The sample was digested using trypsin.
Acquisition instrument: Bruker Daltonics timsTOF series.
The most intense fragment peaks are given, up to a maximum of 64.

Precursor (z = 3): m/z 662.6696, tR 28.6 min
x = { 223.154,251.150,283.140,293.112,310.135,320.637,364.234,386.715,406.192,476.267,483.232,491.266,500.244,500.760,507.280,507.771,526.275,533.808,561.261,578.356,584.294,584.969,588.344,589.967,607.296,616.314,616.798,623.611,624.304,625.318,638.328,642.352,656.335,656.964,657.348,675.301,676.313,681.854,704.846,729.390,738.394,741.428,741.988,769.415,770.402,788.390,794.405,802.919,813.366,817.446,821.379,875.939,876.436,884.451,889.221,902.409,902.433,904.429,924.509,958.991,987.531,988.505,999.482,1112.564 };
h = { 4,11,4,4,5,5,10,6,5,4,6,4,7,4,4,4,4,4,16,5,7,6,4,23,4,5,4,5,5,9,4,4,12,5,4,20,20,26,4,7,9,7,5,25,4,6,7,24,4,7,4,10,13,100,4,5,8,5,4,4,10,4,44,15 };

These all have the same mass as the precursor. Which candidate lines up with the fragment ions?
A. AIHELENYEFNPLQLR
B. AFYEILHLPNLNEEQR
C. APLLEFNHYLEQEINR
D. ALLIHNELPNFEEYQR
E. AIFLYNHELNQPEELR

Answer: B
Matched b and y ions stand at 0 for A, 14 for B, 1 for C, 0 for D and 1 for E.

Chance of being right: 99%
Ion assignments: 884.451 y14(2+), 999.482 y8, 681.854 y11(2+), 802.919 y13(2+), 589.967 y14(3+), 675.301 y5, 561.261 y4, 1112.564 y9, 876.436 y14-NH3(2+) 13C, 251.150 internal LH, 364.234 internal ILH, 987.531 b8, 875.939 y14-NH3(2+), 625.318 y10(2+), 738.394 y12(2+), 902.433 y7, 729.390 y12-H2O(2+), 500.244 y8(2+), 794.405 y13-NH3(2+), 788.390 y6, 616.314 y10-H2O(2+), 624.304 b5, 293.112 internal YE, 616.798 y10-NH3(2+), 223.154 internal LH-CO